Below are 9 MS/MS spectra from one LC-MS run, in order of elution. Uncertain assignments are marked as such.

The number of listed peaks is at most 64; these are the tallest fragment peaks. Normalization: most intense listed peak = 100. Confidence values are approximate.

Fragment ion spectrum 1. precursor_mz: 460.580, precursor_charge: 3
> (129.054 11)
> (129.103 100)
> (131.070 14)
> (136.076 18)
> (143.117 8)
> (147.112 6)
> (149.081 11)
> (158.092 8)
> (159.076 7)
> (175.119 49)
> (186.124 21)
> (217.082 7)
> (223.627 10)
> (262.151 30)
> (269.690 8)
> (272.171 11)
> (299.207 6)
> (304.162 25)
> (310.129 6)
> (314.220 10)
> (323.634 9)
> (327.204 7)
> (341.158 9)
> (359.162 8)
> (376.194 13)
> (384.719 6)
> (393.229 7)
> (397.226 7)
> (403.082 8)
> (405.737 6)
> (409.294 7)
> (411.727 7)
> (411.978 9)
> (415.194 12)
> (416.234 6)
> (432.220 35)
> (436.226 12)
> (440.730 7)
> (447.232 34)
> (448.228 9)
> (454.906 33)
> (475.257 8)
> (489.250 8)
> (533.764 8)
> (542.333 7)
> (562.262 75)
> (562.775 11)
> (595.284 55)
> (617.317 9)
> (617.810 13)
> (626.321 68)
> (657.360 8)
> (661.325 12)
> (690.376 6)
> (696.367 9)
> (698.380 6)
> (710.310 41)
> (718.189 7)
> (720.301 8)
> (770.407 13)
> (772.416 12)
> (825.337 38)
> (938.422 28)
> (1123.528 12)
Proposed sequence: unknown

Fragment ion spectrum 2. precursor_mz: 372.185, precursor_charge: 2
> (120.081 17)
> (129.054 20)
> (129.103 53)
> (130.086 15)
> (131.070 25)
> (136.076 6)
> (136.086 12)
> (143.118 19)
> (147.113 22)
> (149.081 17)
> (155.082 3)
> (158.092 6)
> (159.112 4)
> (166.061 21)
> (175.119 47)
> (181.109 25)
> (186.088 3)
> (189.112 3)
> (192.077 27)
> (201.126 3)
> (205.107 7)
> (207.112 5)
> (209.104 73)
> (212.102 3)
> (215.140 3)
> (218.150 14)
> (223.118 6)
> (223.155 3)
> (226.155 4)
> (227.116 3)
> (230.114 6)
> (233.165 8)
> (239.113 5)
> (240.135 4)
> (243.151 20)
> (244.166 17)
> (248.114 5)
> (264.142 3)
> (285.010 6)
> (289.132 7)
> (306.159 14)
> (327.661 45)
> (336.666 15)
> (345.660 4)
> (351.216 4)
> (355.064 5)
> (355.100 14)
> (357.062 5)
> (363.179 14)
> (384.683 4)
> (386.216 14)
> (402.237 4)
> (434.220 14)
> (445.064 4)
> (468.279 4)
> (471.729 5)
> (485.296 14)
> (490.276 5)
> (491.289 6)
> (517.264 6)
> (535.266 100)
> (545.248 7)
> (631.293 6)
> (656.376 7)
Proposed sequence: HATGAMR, 0.35; alternatively something unlisted, 0.65
What each peak is: y1 at 175.119 | y2 at 306.159 | y4 at 434.220 | y5 at 535.266 | b2 at 209.104 | y1-17 at 158.092 | y2-17 at 289.132 | a2 at 181.109 | parent-18^2 at 363.179 | ATG-18 internal at 212.102 | ATG internal at 230.114

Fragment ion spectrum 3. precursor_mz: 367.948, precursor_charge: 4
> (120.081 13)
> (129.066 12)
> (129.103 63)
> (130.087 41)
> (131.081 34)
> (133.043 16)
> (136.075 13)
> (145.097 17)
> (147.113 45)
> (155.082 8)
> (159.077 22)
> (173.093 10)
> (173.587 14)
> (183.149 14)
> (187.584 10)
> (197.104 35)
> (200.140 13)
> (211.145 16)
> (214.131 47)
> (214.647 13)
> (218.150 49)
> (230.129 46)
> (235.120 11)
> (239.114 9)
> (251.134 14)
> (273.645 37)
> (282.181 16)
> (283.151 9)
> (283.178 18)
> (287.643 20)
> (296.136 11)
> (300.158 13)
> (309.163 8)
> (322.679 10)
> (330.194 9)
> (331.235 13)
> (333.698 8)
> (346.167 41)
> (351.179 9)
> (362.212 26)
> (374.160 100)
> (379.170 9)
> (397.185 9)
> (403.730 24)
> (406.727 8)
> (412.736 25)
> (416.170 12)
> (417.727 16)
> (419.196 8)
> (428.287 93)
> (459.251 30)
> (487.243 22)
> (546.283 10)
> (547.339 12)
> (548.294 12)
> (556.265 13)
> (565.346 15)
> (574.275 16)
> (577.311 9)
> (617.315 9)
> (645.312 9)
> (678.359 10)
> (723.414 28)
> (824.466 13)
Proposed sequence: no confident match

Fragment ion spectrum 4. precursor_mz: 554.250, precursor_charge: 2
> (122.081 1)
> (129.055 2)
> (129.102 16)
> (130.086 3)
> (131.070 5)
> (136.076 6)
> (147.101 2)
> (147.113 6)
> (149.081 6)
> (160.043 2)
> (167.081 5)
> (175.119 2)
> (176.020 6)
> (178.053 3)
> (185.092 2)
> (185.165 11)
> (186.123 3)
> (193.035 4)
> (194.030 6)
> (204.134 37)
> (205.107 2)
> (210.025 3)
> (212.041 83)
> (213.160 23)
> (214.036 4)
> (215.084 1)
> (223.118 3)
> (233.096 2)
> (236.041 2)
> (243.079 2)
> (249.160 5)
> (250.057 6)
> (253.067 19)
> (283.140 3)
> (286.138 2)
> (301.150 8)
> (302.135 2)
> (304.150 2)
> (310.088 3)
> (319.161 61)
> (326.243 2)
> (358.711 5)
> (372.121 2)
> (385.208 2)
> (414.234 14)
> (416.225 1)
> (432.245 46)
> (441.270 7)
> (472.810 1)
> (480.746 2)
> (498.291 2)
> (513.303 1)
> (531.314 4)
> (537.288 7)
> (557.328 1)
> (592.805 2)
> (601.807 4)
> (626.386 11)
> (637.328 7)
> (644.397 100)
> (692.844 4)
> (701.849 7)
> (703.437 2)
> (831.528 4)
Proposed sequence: unidentified

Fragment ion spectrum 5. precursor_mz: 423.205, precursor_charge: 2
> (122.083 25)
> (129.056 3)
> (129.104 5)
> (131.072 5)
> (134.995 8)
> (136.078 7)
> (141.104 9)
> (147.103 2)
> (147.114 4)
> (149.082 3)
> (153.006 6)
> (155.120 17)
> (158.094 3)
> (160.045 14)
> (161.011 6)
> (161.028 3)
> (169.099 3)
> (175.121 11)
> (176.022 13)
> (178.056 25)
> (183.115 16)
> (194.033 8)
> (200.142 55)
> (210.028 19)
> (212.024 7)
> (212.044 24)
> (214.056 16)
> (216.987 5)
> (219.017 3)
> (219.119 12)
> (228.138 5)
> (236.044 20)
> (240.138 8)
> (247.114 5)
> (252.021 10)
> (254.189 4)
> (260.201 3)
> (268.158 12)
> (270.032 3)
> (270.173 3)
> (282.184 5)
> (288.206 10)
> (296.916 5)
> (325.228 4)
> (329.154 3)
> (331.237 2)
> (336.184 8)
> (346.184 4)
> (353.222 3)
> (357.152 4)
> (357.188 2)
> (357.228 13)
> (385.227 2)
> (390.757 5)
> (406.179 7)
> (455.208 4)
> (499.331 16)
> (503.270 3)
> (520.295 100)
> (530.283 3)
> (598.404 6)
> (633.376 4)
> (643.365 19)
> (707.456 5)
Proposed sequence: unknown

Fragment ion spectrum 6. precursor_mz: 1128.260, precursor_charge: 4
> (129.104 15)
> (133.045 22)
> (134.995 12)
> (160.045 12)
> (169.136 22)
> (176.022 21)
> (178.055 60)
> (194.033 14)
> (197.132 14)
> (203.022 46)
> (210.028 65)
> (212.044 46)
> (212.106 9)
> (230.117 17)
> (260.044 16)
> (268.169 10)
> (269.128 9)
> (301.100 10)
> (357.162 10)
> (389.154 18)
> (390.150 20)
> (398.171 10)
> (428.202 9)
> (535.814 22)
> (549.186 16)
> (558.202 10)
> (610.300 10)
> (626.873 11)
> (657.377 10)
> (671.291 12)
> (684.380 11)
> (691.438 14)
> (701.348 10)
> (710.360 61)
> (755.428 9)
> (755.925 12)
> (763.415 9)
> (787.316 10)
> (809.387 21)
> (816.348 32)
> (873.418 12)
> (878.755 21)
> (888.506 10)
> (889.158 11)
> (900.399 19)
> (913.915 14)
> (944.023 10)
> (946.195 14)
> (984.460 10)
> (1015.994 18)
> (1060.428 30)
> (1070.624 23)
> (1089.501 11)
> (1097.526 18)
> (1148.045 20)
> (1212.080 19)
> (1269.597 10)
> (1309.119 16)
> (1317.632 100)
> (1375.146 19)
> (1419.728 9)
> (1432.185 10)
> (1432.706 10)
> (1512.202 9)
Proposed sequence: unassigned

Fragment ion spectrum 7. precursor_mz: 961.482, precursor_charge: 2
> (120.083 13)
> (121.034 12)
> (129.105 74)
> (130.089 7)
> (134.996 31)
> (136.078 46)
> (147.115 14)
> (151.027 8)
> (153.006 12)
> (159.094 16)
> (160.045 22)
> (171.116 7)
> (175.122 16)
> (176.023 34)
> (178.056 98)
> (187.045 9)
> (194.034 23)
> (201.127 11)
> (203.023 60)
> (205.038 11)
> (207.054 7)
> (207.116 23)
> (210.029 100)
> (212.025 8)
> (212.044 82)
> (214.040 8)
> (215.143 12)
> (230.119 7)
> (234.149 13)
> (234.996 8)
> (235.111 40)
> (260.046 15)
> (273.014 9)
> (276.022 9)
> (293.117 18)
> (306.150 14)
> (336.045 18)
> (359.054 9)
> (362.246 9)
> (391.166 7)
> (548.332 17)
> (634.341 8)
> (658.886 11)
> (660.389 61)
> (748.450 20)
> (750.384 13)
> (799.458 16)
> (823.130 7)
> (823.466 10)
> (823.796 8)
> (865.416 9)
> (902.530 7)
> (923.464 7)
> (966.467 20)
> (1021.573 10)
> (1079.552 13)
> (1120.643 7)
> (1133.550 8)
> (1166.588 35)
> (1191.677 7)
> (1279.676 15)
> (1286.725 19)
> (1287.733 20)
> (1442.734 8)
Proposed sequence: unknown

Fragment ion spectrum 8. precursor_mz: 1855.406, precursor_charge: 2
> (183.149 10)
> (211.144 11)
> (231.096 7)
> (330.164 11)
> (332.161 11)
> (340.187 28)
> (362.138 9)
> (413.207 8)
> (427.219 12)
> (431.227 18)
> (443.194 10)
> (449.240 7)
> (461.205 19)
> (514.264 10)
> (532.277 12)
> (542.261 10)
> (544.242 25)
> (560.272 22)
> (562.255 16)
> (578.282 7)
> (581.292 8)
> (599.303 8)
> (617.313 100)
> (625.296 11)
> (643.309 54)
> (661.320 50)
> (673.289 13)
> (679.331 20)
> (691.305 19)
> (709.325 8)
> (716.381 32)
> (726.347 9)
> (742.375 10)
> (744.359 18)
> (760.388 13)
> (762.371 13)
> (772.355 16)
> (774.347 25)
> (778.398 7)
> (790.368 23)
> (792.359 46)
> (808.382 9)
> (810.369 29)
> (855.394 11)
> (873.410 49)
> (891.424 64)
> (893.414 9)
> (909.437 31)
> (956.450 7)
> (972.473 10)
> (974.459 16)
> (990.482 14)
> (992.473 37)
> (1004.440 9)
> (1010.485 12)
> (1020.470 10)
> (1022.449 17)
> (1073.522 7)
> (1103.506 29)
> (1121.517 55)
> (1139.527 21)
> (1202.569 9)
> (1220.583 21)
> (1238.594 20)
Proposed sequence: not identified

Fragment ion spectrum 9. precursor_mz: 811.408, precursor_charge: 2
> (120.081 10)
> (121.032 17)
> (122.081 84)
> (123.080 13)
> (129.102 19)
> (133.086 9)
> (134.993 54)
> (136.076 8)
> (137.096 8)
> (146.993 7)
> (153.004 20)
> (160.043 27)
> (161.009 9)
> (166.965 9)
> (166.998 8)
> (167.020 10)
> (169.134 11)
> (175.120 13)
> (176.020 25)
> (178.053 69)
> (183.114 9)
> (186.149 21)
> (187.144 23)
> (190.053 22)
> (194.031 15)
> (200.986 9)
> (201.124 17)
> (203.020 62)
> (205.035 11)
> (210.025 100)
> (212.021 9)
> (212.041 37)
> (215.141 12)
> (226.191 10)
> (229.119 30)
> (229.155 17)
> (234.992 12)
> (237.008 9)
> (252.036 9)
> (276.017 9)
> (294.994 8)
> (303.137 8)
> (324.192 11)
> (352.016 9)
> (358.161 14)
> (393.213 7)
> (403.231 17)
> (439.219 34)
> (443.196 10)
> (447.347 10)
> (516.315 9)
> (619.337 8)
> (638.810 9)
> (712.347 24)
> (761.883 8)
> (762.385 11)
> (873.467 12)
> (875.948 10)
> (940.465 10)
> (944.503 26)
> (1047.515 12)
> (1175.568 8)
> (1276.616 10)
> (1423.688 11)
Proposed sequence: unidentified

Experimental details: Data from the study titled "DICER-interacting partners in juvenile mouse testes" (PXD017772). Sample species: Mus musculus. The study asks which proteins interact with the endonuclease DICER in male germ cells, as part of work on DICER's role in processing pericentric major satellite repeat transcripts during spermatogenesis. DICER was immunoprecipitated from juvenile mouse testis lysate in two replicates and compared with a rabbit IgG control immunoprecipitation. Conditions of this sample: material: testis lysate; time: 17-18 days postpartum; treatment: anti-DICER immunoprecipitation; extract: immunoprecipitate, on-bead trypsin digest. The digestion used trypsin. The peptide ions were fragmented by HCD; the mass spectrometer was Q Exactive HF-X.